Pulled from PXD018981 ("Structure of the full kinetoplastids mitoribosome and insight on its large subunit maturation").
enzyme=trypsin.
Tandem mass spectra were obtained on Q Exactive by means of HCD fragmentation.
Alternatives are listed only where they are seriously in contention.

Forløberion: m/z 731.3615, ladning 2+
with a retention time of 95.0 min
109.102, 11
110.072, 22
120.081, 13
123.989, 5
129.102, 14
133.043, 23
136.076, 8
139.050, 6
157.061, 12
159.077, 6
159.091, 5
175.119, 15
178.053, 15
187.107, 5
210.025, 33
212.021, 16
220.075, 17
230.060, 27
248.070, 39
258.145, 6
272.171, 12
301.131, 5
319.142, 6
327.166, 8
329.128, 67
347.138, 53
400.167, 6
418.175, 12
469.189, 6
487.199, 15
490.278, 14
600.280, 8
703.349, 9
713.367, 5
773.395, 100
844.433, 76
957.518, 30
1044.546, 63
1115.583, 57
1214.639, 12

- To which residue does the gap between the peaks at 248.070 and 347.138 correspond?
  Delta = 99.068; match: valine (V) (residue mass 99.068).

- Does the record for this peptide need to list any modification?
  Yes, as follows: carbamidomethylation on C1.

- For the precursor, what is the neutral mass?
  Neutral mass = 2 × (m/z − 1.00728) = 1460.708 Da.

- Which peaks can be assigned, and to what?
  [(175.119, "y1"), (272.171, "y2"), (490.278, "y4"), (773.395, "y7"), (844.433, "y8"), (957.518, "y9"), (1044.546, "y10"), (1115.583, "y11"), (248.070, "b2"), (347.138, "b3"), (418.175, "b4"), (230.060, "b2-H2O"), (329.128, "b3-H2O"), (400.167, "b4-H2O"), (487.199, "b5-H2O"), (600.280, "b6-H2O"), (133.043, "a1"), (220.075, "a2"), (319.142, "a3"), (159.077, "int AS"), (187.107, "int SV"), (258.145, "int SVA"), (120.081, "immonium F")]

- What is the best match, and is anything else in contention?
    C(cam)SVASIAPGEAFPR: confident, 99%

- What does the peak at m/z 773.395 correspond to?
  The ion at m/z 773.395 is y7, corresponding to the last 7 residues (PGEAFPR), charge 1+.

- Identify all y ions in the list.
  y1, y2, y4, y7, y8, y9, y10 and y11.

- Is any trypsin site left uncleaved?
  No site was missed.

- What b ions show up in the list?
  b2, b3 and b4.